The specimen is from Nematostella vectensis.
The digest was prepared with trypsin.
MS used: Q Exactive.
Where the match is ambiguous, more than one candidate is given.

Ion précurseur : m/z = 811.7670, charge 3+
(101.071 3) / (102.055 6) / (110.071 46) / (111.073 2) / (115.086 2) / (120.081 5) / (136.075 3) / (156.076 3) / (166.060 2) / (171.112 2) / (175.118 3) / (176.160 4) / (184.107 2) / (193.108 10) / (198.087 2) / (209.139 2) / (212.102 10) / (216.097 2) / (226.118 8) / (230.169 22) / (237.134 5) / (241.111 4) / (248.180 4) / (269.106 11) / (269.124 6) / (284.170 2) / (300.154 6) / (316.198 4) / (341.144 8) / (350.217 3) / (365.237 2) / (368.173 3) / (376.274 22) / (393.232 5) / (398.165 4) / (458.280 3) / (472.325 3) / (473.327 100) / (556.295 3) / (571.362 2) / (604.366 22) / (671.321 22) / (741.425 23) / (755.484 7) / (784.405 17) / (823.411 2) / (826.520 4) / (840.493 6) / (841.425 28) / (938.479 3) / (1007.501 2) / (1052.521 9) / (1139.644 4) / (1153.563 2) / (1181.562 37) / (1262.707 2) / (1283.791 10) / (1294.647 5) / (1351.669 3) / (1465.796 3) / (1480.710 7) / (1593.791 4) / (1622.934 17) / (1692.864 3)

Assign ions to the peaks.
- Imm-E, 102.06
- Imm-H, 110.07
- Imm-H iso1, 111.07
- Imm-Y, 136.08
- internal LG, 171.11
- internal PN-CO, 184.11
- internal VH-CO, 209.14
- internal PN, 212.10
- tag ion, 230.17
- internal VH, 237.13
- internal HM-CO, 241.11
- internal HM, 269.11
- internal GPN, 269.12
- internal EIG, 300.15
- internal PNE, 341.14
- internal LVH, 350.22
- a1, 365.24
- internal VHM, 368.17
- y1, 376.27
- b1, 393.23
- internal GPNE, 398.17
- y2, 473.33
- b2, 556.30
- y3, 604.37
- b3, 671.32
- y4, 741.43
- b4, 784.41
- b5-H2O, 823.41
- y5, 840.49
- b5, 841.43
- b6, 938.48
- b7, 1052.52
- y8, 1139.64
- a8, 1153.56
- b8, 1181.56
- b9, 1294.65
- b10, 1351.67
- b11, 1480.71
- b12, 1593.79
- b13, 1692.86

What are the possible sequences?
(tmt)-YYDLGPNEIGELVHMPK(tmt) (confidence 99%)

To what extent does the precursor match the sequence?
We calculate m/z 811.7678, so the error is -1.0 ppm.

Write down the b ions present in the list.
b1, b2, b3, b4, b5, b6, b7, b8, b9, b10, b11, b12 and b13.

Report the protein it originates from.
U5 small nuclear ribonucleoprotein 200 kDa helicase (NEMVEDRAFT_v1g158557, A7RH22), residues 1153 to 1169.

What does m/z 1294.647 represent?
What appears at m/z 1294.647 is b9, namely the first 9 residues (YYDLGPNEI), charge 1+.